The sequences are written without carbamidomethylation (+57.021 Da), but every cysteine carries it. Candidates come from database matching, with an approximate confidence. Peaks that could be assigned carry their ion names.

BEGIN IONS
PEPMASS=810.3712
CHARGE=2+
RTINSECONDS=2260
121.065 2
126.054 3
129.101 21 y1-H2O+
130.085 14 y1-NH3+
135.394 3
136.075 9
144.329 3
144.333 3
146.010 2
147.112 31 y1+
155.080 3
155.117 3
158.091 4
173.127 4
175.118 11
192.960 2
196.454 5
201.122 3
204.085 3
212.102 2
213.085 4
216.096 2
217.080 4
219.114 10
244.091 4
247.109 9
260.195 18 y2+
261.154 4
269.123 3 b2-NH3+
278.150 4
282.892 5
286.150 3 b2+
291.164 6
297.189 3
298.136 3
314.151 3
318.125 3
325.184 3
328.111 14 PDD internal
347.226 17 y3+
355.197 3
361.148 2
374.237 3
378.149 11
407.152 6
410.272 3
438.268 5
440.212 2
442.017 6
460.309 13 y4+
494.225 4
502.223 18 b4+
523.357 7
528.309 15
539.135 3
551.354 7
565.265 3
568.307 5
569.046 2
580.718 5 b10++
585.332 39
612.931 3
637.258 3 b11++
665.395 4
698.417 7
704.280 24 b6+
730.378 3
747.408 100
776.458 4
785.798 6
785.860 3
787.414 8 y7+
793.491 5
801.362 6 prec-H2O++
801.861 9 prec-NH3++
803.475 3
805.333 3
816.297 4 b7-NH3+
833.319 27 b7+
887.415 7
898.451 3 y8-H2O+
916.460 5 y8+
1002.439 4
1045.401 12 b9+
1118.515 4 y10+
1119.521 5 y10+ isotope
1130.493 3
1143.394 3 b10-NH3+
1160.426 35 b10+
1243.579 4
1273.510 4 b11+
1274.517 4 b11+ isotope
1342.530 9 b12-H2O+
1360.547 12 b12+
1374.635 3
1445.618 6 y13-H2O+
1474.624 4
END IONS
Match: RETDSDEPDDLSLK
Conf.: secure, 99%
Close rivals: nothing close
Modified residues: none
Molecular formula: C65H106N18O30
Theoretical neutral mass: 1618.7322 Da
Precursor mass error: -2.7 ppm
Matched intensity: 45%
Bonds covered: 9 of 13

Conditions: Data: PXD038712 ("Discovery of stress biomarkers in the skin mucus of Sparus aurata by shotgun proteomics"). Sample source (organism): Sparus aurata. Experimental condition: material: skin mucus; treatment: hypoxia. Peptides were generated by digestion with trypsin. For these measurements the instrument was Q Exactive.